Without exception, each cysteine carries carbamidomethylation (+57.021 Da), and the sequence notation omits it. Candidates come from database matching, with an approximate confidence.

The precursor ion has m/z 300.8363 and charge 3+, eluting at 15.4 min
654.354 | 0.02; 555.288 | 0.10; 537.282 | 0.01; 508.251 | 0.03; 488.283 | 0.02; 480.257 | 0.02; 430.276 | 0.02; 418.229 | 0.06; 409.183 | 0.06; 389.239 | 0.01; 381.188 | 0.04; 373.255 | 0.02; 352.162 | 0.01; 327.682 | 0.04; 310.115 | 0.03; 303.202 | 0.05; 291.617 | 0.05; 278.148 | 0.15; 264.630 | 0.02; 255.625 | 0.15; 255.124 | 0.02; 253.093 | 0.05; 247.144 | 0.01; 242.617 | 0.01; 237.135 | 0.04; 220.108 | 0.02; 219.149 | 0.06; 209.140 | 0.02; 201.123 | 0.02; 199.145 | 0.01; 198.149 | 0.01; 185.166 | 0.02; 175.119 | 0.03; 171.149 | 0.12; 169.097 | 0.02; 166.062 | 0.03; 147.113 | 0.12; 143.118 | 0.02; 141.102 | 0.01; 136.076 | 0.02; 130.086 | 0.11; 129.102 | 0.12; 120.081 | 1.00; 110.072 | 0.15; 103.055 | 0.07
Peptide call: FVVHDGVK
Match probability: 0.99
PTMs: none | Chemical formula: C42H65N11O11 | Calculated monoisotopic mass: 899.4865 Da | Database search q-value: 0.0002 | Neutral mass: 899.487 Da | Cleavage: one end was not made by the enzyme | Stretches of unproven order: F1-V2, G6-V7
Ions assigned: 110.072 -> imm. H; 120.081 -> imm. F; 129.102 -> y1-H2O; 130.086 -> y1-NH3; 147.113 -> y1; 171.149 -> internal-VV-CO; 199.145 -> internal-VV; 209.140 -> internal-VH-CO; 219.149 -> a2; 237.135 -> internal-VH; 247.144 -> b2; 253.093 -> internal-HD; 278.148 -> y5++; 303.202 -> y3; 310.115 -> internal-HDG; 327.682 -> y6++; 352.162 -> internal-VHD; 409.183 -> internal-VHDG; 418.229 -> y4; 537.282 -> y5-H2O; 555.288 -> y5; 654.354 -> y6

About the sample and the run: The peptides come from proteins digested with trypsin. Mass spectrometer Q Exactive HF, fragmentation HCD.